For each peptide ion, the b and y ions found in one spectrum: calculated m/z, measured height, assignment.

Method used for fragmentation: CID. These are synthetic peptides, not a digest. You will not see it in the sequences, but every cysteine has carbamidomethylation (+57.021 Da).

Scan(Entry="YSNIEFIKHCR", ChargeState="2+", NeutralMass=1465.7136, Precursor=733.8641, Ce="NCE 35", mass_to_charge=[251.103,335.150,357.197,365.146,430.732,472.209,478.230,495.253,551.795,566.793,600.303,607.272,608.816,646.808,652.332,713.388,754.341,860.456,867.425,989.499,995.520,1102.583,1132.579,1216.625,1292.609], rel_int=[20,190,30,120,50,999,110,40,160,20,669,70,210,30,290,360,70,619,210,749,90,100,20,30,50], assignment=["b2","y2","y5++","b3","y6++","y3","b4","y7++","y8++","b9++","y4","b5","y9++","b10++","y10++","y5","b6","y6","b7","y7","b8","y8","b9","y9","b10"])

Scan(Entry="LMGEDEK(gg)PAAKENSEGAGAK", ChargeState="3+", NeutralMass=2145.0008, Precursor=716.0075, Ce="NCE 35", mass_to_charge=[245.132,302.153,403.230,431.196,495.746,531.265,532.273,546.223,566.783,615.310,619.305,642.816,675.265,707.338,733.348,736.379,764.359,800.900,858.413,862.390,872.396,900.907,917.403,922.935,951.445,990.485,1000.455,1016.966,1156.530,1229.612], rel_int=[60,20,40,30,90,40,20,40,10,400,20,30,20,80,40,160,10,160,240,80,10,20,70,60,999,20,40,90,30,60], assignment=["b2","b3","y5","b4","y10++","y11++","y6","b5","y12++","y13++","y7","b11++","b6","b12++","y8","y14++","b13++","y15++","y16++","y9","b15++","b16++","b7","y17++","y18++","y10","b19++","y19++","b10","y13"])

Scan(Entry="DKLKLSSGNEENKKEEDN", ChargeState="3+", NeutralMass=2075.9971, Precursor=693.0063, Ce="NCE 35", mass_to_charge=[244.129,357.213,438.707,485.308,503.228,536.785,567.749,598.392,601.307,624.771,634.268,653.281,658.328,685.424,722.376,740.313,762.363,772.456,786.423,796.855,829.478,850.944,860.903,876.406,915.466,917.445,943.521,972.979,1005.448,1072.563,1201.606], rel_int=[86,200,57,86,57,57,57,114,86,86,171,114,114,57,86,542,29,29,114,885,57,228,999,57,143,999,57,143,29,29,29], assignment=["b2","b3","y7++","b4","y8++","b10++","y9++","b5","b11++","y10++","y5","y11++","b12++","b6","b13++","y13++","y6","b7","b14++","y14++","b8","b15++","y15++","y7","b16++","y16++","b9","b17++","y8","b10","b11"])

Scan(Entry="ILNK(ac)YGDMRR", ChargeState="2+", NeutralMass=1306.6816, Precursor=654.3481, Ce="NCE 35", mass_to_charge=[227.175,317.658,331.220,341.218,399.190,423.721,462.261,484.243,489.242,511.324,541.264,567.292,577.287,597.806,634.309,674.387,731.409,797.372,846.436,967.478,977.476,1081.521,1133.577], rel_int=[60,30,20,40,40,10,999,120,40,270,280,30,70,190,120,130,30,70,380,20,10,30,310], assignment=["b2","y5++","y2","b3","y6++","b7++","y3","y7++","b8++","b4","y8++","b9++","y4","y9++","y5","b5","b6","y6","b7","y7","b8","y8","b9"])

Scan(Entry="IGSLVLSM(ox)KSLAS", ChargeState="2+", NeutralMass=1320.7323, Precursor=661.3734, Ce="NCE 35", mass_to_charge=[258.145,290.171,326.670,371.229,470.297,473.276,476.263,505.298,516.792,532.805,573.334,583.381,608.852,652.333,670.413,739.365,817.449,852.450,945.544,951.518,1032.576,1064.602,1145.660,1216.697], rel_int=[50,20,20,60,440,30,70,80,280,20,260,480,999,280,40,470,130,549,80,160,280,20,470,10], assignment=["b3","y3","y6++","b4","b5","b9++","y9++","y5","b10++","y10++","b11++","b6","b12++","y6","b7","y7","b8","y8","b9","y9","b10","y10","b11","b12"])

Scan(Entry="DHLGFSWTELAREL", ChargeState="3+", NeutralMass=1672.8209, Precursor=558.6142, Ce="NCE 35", mass_to_charge=[253.093,261.145,301.187,366.177,416.232,417.246,422.193,472.717,488.283,509.272,537.238,570.267,593.780,601.367,629.299,657.299,707.349,730.409,771.870,831.457,843.378,944.426,1073.469], rel_int=[20,30,60,50,120,250,50,140,569,80,220,30,290,310,150,30,420,160,999,50,90,40,70], assignment=["b2","y2","y5++","b3","y7++","y3","b7++","b8++","y4","y8++","b9++","b5","b10++","y5","b11++","b6","b12++","y6","b13++","y7","b7","b8","b9"])

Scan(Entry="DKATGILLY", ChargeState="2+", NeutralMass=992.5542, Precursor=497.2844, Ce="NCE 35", mass_to_charge=[182.081,244.129,295.165,315.166,350.205,406.747,408.249,416.214,473.235,521.333,578.355,586.320,679.403,699.404,750.440,812.488], rel_int=[400,40,220,20,40,450,440,160,20,10,120,629,40,450,100,999], assignment=["y1","b2","y2","b3","b7++","b8++","y3","b4","b5","y4","y5","b6","y6","b7","y7","b8"])

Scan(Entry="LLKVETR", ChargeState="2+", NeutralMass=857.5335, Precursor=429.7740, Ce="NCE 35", mass_to_charge=[175.119,227.175,276.167,316.690,342.718,355.270,373.232,405.209,454.339,504.278,583.381,632.373,684.429,745.457], rel_int=[50,140,549,999,10,50,300,290,160,789,280,749,40,40], assignment=["y1","b2","y2","y5++","b6++","b3","y6++","y3","b4","y4","b5","y5","b6","y6"])

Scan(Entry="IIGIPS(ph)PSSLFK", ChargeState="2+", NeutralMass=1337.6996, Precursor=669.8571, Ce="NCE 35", mass_to_charge=[227.175,284.197,294.181,397.281,407.265,471.720,494.297,528.262,556.773,613.315,661.332,678.382,845.380,942.433,1112.539,1192.601], rel_int=[80,180,10,230,10,140,10,10,60,150,80,30,60,999,140,10], assignment=["b2","b3","y2","b4","y3","y8++","y4","y9++","y10++","y11++","b6","y6","y7","y8","y10","b11"])

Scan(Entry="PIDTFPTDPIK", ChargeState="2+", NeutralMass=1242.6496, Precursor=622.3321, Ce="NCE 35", mass_to_charge=[211.144,260.197,326.171,357.250,409.226,427.219,472.277,573.324,574.287,670.377,671.340,772.388,817.445,887.415,918.493,1033.520,1097.551,1146.604], rel_int=[100,10,270,440,40,130,20,40,340,999,330,20,300,420,220,829,60,70], assignment=["b2","y2","b3","y3","y7++","b4","y4","y5","b5","y6","b6","b7","y7","b8","y8","y9","b10","y10"])

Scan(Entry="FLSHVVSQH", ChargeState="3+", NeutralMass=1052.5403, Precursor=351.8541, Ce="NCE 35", mass_to_charge=[156.077,261.160,285.156,292.663,342.197,371.167,397.201,453.743,470.236,485.251,569.304], rel_int=[40,110,20,30,40,60,999,340,70,30,40], assignment=["y1","b2","y5++","b5++","b6++","y3","y7++","y8++","y4","b4","y5"])